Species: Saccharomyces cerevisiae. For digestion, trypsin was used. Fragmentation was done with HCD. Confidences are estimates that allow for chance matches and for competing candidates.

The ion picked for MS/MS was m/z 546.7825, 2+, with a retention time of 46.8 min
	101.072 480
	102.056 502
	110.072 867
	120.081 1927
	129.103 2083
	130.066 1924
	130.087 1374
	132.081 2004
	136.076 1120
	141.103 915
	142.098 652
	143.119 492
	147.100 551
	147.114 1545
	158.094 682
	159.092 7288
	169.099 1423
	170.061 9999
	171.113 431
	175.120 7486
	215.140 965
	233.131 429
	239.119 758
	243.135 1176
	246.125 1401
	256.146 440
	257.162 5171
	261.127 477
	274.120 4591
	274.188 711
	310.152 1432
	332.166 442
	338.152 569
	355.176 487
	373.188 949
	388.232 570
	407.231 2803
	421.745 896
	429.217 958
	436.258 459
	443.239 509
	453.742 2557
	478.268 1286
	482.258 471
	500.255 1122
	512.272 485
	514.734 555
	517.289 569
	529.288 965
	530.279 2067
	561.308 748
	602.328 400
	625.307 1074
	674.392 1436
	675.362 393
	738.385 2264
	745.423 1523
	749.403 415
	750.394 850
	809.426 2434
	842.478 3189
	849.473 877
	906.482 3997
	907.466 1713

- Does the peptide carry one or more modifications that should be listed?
  Yes, modified as follows: oxidation on M5.

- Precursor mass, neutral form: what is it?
  By the relation M = (m/z − 1.00728) × 2, M is 1091.550 Da.

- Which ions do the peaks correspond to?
  159.092 = immonium W | 906.482 = y8 | 842.478 = y8-CH4SO | 407.231 = y3 | 453.742 = y8++ | 809.426 = y7 | 738.385 = y6 | 129.103 = y1-H2O | 147.114 = y1 | 745.423 = y7-CH4SO | 674.392 = y6-CH4SO | 130.087 = y1-NH3 | 478.268 = y4 | 500.255 = int(PAIM[+15.9949]A) | 136.076 = immonium Y | 625.307 = y5 | 429.217 = int(PAIM[+15.9949]) | 421.745 = y8-CH4SO++ | 561.308 = y5-CH4SO | 355.176 = b3 | 332.166 = int(AIM[+15.9949]) | 256.146 = a2

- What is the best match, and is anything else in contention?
  WPAIM[+15.9949]APYK
How sure: 0.99